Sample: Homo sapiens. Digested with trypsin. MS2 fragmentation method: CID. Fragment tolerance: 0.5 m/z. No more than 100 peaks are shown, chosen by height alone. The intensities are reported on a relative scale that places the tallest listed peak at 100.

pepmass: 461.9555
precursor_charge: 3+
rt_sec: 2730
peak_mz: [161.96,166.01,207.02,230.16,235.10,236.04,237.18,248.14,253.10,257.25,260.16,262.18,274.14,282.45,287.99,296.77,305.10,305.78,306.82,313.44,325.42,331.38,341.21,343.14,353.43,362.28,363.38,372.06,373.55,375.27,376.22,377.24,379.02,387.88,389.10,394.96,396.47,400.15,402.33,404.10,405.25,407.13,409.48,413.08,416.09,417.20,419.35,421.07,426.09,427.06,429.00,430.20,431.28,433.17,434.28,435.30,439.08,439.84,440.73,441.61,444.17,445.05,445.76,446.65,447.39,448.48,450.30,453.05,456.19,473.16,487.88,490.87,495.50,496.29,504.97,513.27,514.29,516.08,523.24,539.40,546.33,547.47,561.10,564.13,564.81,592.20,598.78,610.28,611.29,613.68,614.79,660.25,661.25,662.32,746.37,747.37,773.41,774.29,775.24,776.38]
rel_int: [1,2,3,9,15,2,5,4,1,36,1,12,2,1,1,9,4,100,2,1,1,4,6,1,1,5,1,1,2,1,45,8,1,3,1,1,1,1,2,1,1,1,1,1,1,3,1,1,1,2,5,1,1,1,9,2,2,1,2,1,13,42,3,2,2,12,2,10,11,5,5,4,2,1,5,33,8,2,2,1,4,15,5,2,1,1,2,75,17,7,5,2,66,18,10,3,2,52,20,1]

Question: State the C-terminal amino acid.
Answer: Lysine, i.e. K.

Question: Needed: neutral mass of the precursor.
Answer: Neutral mass = 3 × (m/z − 1.00728) = 1382.845 Da.

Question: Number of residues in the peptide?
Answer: Residue count: 8.

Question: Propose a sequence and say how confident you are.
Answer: (tmt)-FGINIPHK(tmt) (almost certain)

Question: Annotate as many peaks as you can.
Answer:
y2^2+	257.25
y3^2+	305.78
b4^2+	331.38
y4^2+	362.28
y1	376.22
b5^2+	387.88
b2	434.28
b2 isotope	435.30
precursor-18^3+	456.19
y2	513.27
y2 isotope	514.29
b3	547.47
y3	610.28
y3 isotope	611.29
b4	661.25
b4 isotope	662.32
b5	774.29
b5 isotope	775.24

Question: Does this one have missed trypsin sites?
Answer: No missed cleavages.

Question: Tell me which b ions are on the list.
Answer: b2, b3, b4 and b5.